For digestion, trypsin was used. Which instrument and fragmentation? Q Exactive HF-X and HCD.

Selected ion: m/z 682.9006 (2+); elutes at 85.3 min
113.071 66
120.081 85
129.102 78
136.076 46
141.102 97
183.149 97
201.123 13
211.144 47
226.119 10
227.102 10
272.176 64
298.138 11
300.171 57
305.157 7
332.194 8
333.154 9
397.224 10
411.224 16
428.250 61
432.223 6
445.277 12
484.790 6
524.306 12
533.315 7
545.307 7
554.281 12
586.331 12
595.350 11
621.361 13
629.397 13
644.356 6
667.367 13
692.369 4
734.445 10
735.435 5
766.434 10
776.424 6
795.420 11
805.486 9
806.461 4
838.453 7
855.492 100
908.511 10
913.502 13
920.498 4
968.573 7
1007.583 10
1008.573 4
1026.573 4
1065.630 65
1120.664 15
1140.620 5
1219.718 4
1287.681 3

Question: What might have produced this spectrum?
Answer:
* LWPLPEALLANK, probability 99%

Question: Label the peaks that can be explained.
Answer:
332.194	y3+
445.277	y4+
629.397	y6+
855.492	y8+
428.250	y8++
968.573	y9+
484.790	y9++
1065.630	y10+
533.315	y10++
300.171	b2+
397.224	b3+
129.102	y1-H2O+
524.306	y10-H2O++
272.176	a2+
298.138	int(PEA)
411.224	int(LPEA)
621.361	int(PLPEAL)
Likely also present: EDENSWFNLFVIHQNR (3+), giving y4+ 554.281, y5+ 667.367, y6+ 766.434, y7+ 913.502, y9+ 1140.620